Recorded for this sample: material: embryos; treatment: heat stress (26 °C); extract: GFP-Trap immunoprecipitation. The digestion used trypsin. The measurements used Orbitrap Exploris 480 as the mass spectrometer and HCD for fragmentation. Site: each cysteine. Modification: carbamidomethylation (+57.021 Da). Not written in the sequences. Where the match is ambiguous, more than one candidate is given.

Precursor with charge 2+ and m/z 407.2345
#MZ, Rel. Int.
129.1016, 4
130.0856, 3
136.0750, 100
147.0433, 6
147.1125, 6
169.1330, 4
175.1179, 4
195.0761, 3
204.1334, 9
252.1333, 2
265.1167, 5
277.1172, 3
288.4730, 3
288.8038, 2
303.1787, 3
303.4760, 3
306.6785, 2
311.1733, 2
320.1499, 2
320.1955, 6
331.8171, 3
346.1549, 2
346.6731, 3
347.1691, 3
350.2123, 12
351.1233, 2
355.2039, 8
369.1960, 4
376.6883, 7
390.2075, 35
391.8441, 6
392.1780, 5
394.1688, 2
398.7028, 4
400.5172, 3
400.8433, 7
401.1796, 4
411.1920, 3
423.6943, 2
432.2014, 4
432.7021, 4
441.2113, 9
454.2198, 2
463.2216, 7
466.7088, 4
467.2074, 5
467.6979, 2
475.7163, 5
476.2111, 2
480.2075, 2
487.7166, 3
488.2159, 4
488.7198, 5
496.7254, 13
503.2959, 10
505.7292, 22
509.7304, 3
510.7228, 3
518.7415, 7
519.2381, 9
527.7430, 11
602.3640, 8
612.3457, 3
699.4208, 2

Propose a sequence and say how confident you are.
NPVLWGK 0.99

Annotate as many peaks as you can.
y1-H2O = 129.1016; y1-NH3 = 130.0856; y1 = 147.1125; b2-NH3 = 195.0761; y2 = 204.1334; b3 = 311.1733; y6++ = 350.2123; y4 = 503.2959; y5 = 602.3640; y6 = 699.4208